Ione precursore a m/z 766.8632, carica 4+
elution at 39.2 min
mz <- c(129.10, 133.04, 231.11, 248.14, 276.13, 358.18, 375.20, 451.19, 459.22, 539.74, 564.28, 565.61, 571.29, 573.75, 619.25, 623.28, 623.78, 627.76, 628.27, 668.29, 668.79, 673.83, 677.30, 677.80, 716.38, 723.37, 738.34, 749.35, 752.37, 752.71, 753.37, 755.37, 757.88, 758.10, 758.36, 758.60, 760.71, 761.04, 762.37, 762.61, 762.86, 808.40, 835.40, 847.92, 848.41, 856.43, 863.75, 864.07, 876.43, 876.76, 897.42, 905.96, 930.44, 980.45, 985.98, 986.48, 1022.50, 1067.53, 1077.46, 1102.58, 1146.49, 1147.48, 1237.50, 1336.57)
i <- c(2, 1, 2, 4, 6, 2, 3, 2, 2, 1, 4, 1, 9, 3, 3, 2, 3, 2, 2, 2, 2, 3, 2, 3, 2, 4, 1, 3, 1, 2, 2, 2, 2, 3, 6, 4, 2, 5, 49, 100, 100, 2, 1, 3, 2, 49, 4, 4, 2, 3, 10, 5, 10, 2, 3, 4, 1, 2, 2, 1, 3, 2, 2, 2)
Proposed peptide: QFVTGSKC(cam)DAC(cam)VPSASHLDVNNLLGC(cam)SK
Assignment confidence: 90%
Chemical formula: C127H206N38O44S3
Mass error: +0.8 ppm
Bond coverage: 8 of 27
Labelled peaks: 762.61 [parent-NH3++++] | 762.86 [parent-NH3++++ isotope] | 856.43 [y16++] | 762.37 [parent-H2O++++] | 930.44 [y26+++] | 897.42 [y25+++] | 571.29 [y16+++] | 276.13 [b2+] | 905.96 [y17++] | 564.28 [y5+] | 986.48 [y18++ isotope] | 863.75 [y24+++] | 248.14 [a2+] | 677.80 [b12++ isotope] | 375.20 [b3+] | 619.25 [b11-NH3++] | 985.98 [y18++] | 847.92 [y16-NH3++] | 451.19 [y4+] | 627.76 [b11++] | 677.30 [b12++] | 1237.50 [b11-NH3+] | 668.79 [b12-NH3++] | 358.18 [b3-NH3+] | 459.22 [b4-NH3+] | 1077.46 [b10-NH3+] | 755.37 [y14-H2O++] | 1336.57 [b12-NH3+] | 129.10 [y1-H2O+] | 668.29 [b12-H2O++] | 133.04 [Imm-C(cam)]

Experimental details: Fragmented using HCD. Origin: chemical peptide synthesis.